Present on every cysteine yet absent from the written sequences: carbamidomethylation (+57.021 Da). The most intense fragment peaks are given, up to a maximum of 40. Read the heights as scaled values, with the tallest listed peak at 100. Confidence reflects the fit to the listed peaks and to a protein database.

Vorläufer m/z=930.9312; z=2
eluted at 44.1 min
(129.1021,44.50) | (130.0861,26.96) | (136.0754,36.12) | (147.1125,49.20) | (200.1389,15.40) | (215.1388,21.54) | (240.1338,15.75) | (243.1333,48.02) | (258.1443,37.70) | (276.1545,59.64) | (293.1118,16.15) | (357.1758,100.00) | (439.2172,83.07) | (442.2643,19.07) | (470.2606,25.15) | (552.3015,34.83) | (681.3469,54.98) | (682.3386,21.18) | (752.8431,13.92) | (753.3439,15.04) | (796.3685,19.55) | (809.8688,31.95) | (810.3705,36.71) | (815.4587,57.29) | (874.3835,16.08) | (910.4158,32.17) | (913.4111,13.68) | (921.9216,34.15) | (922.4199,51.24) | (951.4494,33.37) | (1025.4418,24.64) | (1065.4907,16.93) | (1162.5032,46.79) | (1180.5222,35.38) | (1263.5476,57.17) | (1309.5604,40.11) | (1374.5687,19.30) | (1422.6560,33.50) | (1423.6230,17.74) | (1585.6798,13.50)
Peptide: IENLQTHDNN(deam)EIYEK
Estimated probability: 99%
Alternatives: none close
Mods: deamidation on N10
Elemental formula: C79H121N21O31
Mass error: -3.2 ppm
Bonds covered: 14 of 14
Neutral mass: 1859.848 Da
Fragment annotation: 129.1021 [y_1-H2O] | 130.0861 [y_1-NH3] | 136.0754 [Imm-Y] | 147.1125 [y_1] | 215.1388 [a_2] | 243.1333 [b_2] | 258.1443 [y_2-H2O] | 276.1545 [y_2] | 293.1118 [YE internal] | 357.1758 [b_3] | 439.2172 [y_3] | 442.2643 [a_4] | 470.2606 [b_4] | 552.3015 [y_4] | 681.3469 [y_5] | 682.3386 [b_6-NH3] | 752.8431 [y_12++] | 753.3439 [y_12++ 13C] | 796.3685 [y_6] | 809.8688 [y_13++] | 810.3705 [y_13++ 13C] | 874.3835 [y_14++] | 910.4158 [y_7] | 921.9216 [precursor-H2O++] | 922.4199 [precursor-NH3++] | 951.4494 [b_8] | 1025.4418 [y_8] | 1065.4907 [b_9] | 1162.5032 [y_9] | 1180.5222 [b_10] | 1263.5476 [y_10] | 1309.5604 [b_11] | 1374.5687 [y_11-NH3] | 1422.6560 [b_12]

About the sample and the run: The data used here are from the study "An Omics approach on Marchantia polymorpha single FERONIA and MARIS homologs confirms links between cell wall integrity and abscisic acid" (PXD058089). This sample is of Marchantia polymorpha origin. Sample details: run type: fraction series; material: thallus with rhizoids; pooled conditions: Tak-1, Tak-2, Mpfer-1, Mpmri-1; extract: strong cation exchange fractionation; fraction: SCX fraction 5. The digestion used trypsin. Instrument: Q Exactive Plus (fragmentation by HCD).